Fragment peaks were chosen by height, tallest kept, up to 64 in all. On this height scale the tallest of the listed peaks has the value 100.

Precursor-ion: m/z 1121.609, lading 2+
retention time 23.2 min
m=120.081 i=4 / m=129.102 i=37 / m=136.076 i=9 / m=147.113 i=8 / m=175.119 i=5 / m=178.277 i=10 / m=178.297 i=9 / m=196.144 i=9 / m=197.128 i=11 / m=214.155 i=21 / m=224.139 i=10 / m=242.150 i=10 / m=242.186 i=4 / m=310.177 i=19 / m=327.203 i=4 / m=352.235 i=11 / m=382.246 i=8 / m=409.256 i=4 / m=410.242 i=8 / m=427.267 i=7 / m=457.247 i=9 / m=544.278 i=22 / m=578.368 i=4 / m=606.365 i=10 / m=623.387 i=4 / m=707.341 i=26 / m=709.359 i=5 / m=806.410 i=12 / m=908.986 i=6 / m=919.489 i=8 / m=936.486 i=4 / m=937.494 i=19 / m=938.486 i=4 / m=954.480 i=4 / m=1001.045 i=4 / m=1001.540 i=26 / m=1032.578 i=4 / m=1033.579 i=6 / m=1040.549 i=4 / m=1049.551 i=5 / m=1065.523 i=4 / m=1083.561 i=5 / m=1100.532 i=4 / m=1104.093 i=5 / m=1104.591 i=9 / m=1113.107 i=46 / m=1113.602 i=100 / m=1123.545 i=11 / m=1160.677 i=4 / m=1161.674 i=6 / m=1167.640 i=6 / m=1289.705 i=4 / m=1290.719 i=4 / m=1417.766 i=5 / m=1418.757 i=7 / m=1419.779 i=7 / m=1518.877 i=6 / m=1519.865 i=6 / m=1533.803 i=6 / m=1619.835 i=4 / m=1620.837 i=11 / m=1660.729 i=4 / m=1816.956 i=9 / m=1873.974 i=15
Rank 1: QLKGPVSDQEKLLVYSFYK (99%)
Mods: none; Formula: C105H164N24O30; Theoretical neutral mass: 2241.2045 Da; Share of listed intensity explained: 67%; Backbone bonds with an ion: 14 of 18; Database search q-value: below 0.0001; Protein: Diazepam-binding inhibitor-like 5 (Dbil5, O09035); Position in protein: 15-33; Organism: Mus musculus; Measured neutral mass: 2241.203 Da; Order not fixed by the main ion series: Q1-L2, K3-G4, P5-V6, S7-D8
Explained peaks: F immonium 120.081; y1-H2O 129.102; Y immonium 136.076; y1 147.113; int(PV) 197.128; a2 214.155; b2-H2O 224.139; b2 242.150; int(LK) 242.186; y2 310.177; b3-H2O 352.235; int(KGPV) 382.246; b4-H2O 409.256; b4-NH3 410.242; b4 427.267; y3 457.247; y4 544.278; b6-NH3 606.365; b6 623.387; y5 707.341; y6 806.410; y7 919.489; b9-NH3 936.486; y17++ 1001.045; y8 1032.578; b10-NH3 1065.523; precursor-NH3++ 1113.107; precursor-NH3++ isotope 1113.602; y9 1160.677; y9 isotope 1161.674; y10 1289.705; y10 isotope 1290.719; y11 1417.766; b13-NH3 1419.779; y13 1619.835

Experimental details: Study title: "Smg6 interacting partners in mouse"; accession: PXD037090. The biological material was derived from Mus musculus. Recorded for this sample: material: chromatoid body from testis; genotype: control (Smg6 floxed, Ngn3-Cre negative); extract: DDX4 immunoprecipitation (chromatoid body isolation). Proteolysis: trypsin. Spectra from LTQ Orbitrap Elite, fragmentation method HCD.